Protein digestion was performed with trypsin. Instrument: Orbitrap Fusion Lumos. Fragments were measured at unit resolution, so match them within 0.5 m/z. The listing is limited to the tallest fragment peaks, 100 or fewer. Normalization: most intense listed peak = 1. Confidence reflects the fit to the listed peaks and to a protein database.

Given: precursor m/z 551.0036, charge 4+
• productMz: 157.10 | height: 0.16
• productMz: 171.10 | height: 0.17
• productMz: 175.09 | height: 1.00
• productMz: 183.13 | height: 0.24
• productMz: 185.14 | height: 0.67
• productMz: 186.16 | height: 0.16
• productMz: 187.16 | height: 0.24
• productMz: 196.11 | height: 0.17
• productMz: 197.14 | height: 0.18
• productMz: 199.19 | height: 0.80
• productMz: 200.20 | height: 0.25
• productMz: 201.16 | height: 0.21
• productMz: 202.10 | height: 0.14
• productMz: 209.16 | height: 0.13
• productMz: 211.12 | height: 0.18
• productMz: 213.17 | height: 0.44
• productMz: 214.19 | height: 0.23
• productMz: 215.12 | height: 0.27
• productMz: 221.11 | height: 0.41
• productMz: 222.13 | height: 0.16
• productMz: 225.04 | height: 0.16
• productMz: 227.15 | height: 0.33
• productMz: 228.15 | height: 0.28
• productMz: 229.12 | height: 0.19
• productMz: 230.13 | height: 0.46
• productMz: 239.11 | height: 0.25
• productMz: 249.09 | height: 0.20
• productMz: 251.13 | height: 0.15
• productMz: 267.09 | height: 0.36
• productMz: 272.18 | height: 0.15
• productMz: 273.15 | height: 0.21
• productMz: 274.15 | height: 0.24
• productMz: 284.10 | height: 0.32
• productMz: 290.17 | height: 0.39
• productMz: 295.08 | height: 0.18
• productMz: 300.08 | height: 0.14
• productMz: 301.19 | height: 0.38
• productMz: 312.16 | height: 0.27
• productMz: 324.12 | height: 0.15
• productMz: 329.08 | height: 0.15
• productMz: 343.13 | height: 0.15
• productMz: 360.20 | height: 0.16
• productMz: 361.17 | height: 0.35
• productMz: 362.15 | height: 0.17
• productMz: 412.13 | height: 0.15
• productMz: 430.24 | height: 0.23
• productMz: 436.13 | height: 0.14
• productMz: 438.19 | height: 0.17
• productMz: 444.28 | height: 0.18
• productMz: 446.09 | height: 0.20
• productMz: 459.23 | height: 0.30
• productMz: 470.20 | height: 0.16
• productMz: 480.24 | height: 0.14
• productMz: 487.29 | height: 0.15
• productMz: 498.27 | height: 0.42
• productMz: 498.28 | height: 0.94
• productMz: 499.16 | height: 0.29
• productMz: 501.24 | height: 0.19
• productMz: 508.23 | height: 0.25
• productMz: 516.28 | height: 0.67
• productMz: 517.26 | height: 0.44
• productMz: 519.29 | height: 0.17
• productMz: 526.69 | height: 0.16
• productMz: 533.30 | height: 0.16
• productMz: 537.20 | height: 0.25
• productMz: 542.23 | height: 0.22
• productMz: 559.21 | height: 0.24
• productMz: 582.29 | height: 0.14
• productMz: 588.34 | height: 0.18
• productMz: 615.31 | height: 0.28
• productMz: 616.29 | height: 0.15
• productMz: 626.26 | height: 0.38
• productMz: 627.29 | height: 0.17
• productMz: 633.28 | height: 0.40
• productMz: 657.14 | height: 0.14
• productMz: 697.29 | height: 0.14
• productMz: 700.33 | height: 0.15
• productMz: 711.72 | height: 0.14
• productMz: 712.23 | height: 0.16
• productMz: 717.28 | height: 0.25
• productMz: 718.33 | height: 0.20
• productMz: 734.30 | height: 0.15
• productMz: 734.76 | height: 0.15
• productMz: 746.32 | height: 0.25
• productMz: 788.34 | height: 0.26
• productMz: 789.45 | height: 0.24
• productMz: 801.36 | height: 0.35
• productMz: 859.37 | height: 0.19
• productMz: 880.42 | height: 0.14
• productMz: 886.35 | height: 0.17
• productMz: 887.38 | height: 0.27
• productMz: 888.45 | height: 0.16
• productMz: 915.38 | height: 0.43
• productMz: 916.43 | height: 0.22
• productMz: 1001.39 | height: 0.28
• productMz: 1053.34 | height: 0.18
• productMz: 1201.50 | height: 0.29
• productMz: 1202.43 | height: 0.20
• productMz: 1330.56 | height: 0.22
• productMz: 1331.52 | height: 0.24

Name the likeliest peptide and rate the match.
LNDVEYHESIDEMKHADR 99%

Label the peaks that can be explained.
[(157.10, "y1-H2O"), (175.09, "y1"), (211.12, "b2-NH3"), (272.18, "y2-H2O"), (273.15, "y2-NH3"), (290.17, "y2"), (343.13, "b3"), (361.17, "y3"), (480.24, "y4-H2O"), (498.28, "y4"), (499.16, "y4 13C"), (626.26, "y5"), (627.29, "y5 13C"), (717.28, "b6-NH3"), (734.30, "b6 or y12(2+)"), (788.34, "b13(2+)"), (880.42, "y14(2+)"), (886.35, "y7"), (1001.39, "y8"), (1201.50, "y10"), (1202.43, "y10 13C"), (1330.56, "y11")]

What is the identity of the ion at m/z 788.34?
m/z 788.34 represents b13(2+), namely the first 13 residues (LNDVEYHESIDEM), charge 2+.

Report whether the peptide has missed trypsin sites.
1 (after K14).

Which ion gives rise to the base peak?
m/z 175.09 represents y1, namely the last residue (R), charge 1+.

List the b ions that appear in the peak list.
b3 and b13.